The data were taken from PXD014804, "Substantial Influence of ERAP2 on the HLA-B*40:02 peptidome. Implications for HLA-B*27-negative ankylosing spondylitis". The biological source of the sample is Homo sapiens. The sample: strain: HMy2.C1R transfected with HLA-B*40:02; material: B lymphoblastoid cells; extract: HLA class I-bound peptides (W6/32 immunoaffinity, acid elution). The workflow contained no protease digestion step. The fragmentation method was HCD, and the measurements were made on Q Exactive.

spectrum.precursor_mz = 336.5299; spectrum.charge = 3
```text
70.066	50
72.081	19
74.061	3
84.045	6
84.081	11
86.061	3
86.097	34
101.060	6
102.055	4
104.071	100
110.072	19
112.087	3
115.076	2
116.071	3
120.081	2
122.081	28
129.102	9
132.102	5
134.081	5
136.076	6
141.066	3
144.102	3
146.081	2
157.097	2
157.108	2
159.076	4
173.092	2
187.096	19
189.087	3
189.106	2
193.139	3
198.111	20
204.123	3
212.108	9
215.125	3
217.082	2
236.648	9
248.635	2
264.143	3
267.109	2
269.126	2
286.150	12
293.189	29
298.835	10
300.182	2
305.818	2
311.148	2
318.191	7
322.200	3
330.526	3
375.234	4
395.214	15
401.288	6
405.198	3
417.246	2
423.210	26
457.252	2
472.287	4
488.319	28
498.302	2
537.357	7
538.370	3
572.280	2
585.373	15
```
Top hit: REHPSLRL (0.98)
Mods: none; Formula: C43H74N16O12; Theoretical neutral mass: 1006.5672 Da; Mass error: +0.7 ppm; Intensity explained: 45%; Bonds covered: 5 of 7; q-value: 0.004; Protein match: Surfeit locus protein 2 (SURF2, Q15527); Measured neutral mass: 1006.568 Da
Marked peaks: 132.102 y1+, 401.288 y3+, 488.319 y4+, 585.373 y5+, 293.189 y5++, 286.150 b2+, 423.210 b3+, 212.108 b3++, 269.126 b2-NH3+, 405.198 b3-H2O+, 395.214 a3+, 330.526 parent-H2O+++, 267.109 EH internal, 70.066 Imm-P, 84.045 Imm-E-H2O, 86.097 Imm-L/I, 102.055 Imm-E, 110.072 Imm-H, 112.087 Imm-R-NH3